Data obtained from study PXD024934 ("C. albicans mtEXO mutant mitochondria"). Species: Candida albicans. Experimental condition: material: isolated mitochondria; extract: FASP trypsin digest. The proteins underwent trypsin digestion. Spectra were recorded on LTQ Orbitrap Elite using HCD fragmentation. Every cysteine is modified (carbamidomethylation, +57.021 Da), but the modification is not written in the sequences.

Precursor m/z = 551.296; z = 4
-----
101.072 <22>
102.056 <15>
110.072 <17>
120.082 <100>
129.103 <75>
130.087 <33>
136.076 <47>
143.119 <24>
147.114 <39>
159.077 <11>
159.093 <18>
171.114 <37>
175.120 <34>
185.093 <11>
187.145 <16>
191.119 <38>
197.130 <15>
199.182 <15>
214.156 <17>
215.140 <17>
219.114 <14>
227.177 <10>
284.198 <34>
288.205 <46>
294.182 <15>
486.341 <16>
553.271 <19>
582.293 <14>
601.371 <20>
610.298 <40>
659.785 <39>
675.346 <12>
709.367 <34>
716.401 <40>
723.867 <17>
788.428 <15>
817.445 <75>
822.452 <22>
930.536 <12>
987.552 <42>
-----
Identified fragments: 147.114 = y1 | 582.293 = y11²⁺ | 675.346 = y13²⁺ | 723.867 = y14²⁺ | 219.114 = b2 | 129.103 = y1-H2O | 130.087 = y1-NH3 | 191.119 = a2 | 101.072 = imm Q | 102.056 = imm E | 120.082 = imm F
Sequences that fit:
1. AFQLPAKPSVPQADVNAEAVK plus a sodium ion in place of a proton (+21.982 Da), site not determined 40%
Neutral mass: 2201.155 Da